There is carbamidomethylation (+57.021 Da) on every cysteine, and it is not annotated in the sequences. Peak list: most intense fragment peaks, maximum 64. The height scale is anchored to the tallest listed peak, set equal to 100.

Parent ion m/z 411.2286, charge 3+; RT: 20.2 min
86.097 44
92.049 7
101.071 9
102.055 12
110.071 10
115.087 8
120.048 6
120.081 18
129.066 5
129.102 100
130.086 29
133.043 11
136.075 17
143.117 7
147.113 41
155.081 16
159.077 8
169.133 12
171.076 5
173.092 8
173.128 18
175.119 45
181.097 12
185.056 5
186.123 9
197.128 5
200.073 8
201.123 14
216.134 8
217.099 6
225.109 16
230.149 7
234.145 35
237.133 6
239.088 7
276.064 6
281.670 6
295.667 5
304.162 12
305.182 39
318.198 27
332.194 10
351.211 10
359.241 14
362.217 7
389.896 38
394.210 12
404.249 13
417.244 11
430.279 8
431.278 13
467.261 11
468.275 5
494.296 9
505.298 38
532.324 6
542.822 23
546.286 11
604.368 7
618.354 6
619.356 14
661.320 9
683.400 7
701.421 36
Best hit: M(ox)PGTKPVTVASK (near certain, 99%)
Molecular formula: C53H94N14O17S; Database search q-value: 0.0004
Peak assignments: y(1)-H2O (129.102), y(1) (147.113), y(3) (305.182), y(5) (505.298), precursor-CH4SO 3+ (389.896), y(7) (701.421), y(2) (234.145), y(1)-NH3 (130.086), y(11) 2+ (542.822), y(4) (404.249), b(2)-CH4SO (181.097), b(5)-CH4SO (467.261), y(7) 2+ (351.211), y(10) 2+ (494.296), y(2)-H2O (216.134), y(11) 3+ (362.217), y(6) (604.368), a(2) (217.099), a(1) (120.048)

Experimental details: Recorded for this sample: organism: bacterioplankton community (unclassified bacteria); material: seawater, 0.2-3 µm filter fraction (free-living bacteria); setting: coastal North Sea, 1 m depth, spring phytoplankton bloom; time: sampling day 7; time of day: 9 pm (late); fraction: gel slice 19. Enzyme: trypsin. Fragmentation: HCD; instrument: Q Exactive.